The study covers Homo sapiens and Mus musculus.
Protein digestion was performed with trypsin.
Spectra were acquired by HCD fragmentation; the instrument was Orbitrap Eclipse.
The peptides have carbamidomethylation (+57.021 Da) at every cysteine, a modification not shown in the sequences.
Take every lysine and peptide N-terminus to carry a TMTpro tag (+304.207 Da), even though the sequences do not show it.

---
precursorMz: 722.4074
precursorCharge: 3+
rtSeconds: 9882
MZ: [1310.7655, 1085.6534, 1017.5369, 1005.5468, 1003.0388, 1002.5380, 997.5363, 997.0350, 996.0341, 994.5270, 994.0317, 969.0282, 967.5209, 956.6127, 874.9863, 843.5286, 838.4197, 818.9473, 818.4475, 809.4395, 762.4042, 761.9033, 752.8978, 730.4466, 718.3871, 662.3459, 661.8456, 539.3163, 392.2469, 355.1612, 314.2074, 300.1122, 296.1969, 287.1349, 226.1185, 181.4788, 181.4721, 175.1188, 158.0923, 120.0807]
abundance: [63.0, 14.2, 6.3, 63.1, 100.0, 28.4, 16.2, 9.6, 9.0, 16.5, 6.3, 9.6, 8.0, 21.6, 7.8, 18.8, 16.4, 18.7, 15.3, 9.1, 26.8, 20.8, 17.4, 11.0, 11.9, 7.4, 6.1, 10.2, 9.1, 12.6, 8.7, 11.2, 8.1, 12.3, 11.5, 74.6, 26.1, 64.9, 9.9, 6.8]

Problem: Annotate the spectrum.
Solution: y1 +R = 175.12; y6 = 730.45; y7 +L = 843.53; y8 +L = 956.61; y9 +E = 1085.65; y11 +PQ = 1310.77; b1 +S = 392.25; b2 +F = 539.32; b8^2+ = 661.85; b9^2+ +L = 718.39; b10^2+ +S = 761.90; b11^2+ +L = 818.45; b12^2+ +L = 874.99; y1-17 = 158.09; y2-17 = 287.13; b4-17 = 838.42; b10-18^2+ = 752.90; b11-18^2+ = 809.44; PQ internal = 226.12; LLS-18 internal = 296.20; LLS internal = 314.21; PQE internal = 355.16; immonium F = 120.08; b8^2+ M+1 = 662.35; b10^2+ M+1 = 762.40; b11^2+ M+1 = 818.95

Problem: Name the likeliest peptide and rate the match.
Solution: SFCRPQELLSLLIER
Certainty: secure

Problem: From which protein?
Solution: Son of sevenless homolog 1 (Sos1, Q62245, Mus musculus), residues 633 to 647 (not unique: other genes encoding it, 1).